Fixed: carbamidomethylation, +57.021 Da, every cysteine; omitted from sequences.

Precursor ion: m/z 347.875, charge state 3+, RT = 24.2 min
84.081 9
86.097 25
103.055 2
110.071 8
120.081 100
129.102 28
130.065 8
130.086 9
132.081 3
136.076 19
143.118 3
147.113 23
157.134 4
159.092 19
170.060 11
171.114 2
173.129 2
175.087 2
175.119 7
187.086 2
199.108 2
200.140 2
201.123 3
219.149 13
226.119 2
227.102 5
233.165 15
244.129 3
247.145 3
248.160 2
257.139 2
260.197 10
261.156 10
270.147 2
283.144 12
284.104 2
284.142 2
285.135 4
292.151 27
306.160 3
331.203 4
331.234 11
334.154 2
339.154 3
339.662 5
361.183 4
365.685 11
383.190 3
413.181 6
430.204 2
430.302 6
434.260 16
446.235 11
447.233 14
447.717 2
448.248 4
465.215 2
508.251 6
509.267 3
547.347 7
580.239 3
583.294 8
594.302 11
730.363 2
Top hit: AKPEWVALK - 99%
Modified residues: none; Formula: C50H80N12O12; Theoretical neutral mass: 1040.6019 Da; Cleavages seen: 5 of 8; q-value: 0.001; From protein: Uncharacterized protein (PSYICH_LOCUS13462, A0A9P0GL72); Protein positions: 91-99; Taxon: Psylliodes chrysocephalus; Neutral mass: 1040.603 Da; Order not shown by the fragments: A1-K2, P3-W5
Peaks accounted for: 129.10: y1-H2O; 86.10: imm. L/I; 147.11: y1; 159.09: imm. W; 594.30: b5-H2O; 331.23: y3; 260.20: y2; 84.08: imm. K-NH3; 130.09: y1-NH3; 430.30: y4; 413.18: internal-PEW; 200.14: b2

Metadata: The sample was prepared from Psylliodes chrysocephalus. Recorded for this sample: material: whole body, adult females (pool of 4). The peptides result from digestion with trypsin. Acquisition details: instrument Q Exactive, fragmentation HCD.